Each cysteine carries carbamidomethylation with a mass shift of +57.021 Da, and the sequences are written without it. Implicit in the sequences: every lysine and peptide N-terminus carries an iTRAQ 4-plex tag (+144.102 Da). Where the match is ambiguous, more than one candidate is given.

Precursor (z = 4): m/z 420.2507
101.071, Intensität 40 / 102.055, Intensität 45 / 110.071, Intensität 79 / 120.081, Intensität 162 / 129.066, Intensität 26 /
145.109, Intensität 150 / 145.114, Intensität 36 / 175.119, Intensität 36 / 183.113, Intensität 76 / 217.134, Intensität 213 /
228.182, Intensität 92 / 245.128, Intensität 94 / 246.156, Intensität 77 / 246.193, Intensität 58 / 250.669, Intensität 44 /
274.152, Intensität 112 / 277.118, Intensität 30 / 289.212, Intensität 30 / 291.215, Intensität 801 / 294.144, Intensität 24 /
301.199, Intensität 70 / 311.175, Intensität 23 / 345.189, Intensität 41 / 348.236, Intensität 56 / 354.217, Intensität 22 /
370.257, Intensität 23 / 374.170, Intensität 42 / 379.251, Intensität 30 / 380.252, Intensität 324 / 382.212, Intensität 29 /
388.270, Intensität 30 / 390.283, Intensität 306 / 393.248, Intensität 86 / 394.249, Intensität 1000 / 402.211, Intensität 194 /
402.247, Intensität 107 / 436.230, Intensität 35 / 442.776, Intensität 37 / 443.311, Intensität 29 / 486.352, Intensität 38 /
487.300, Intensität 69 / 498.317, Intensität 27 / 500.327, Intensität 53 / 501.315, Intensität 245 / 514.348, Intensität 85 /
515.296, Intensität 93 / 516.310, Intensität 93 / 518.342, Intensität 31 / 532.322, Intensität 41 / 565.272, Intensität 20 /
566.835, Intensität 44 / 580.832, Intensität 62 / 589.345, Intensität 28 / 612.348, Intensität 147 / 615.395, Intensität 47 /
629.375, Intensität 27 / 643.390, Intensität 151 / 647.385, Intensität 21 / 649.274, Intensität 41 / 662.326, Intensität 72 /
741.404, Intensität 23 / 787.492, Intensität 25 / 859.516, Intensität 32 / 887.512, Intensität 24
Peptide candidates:
- EAGLKPFEQVK	confident, 99%
Modified residues: only the fixed ones | Precursor error: -5.3 ppm | Organism: Mus musculus | Order taken from the database: none
Annotated peaks:
291.22  y1
390.28  y2
518.34  y3
647.39  y4
274.15  b1
345.19  b2
402.21  b3
515.30  b4
787.49  b5
394.25  b5 2+
442.78  b6 2+
516.31  b7 2+
580.83  b8 2+
501.32  y3-NH3
629.38  y4-H2O
246.16  a1
487.30  a4
129.07  AG internal
217.13  PF-CO internal
245.13  PF internal
277.12  FE internal
370.26  KP internal
374.17  PFE internal
443.31  GLK internal
514.35  AGLK internal
101.07  immonium Q
102.06  immonium E
120.08  immonium F
145.11  tag ion

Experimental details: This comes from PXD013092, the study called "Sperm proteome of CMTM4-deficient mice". Organism(s): Mus musculus. Recorded for this sample: material: sperm; itraq mix: Cmtm4 knockout and wild type. Protein cleavage by trypsin. Acquisition was done on Q Exactive.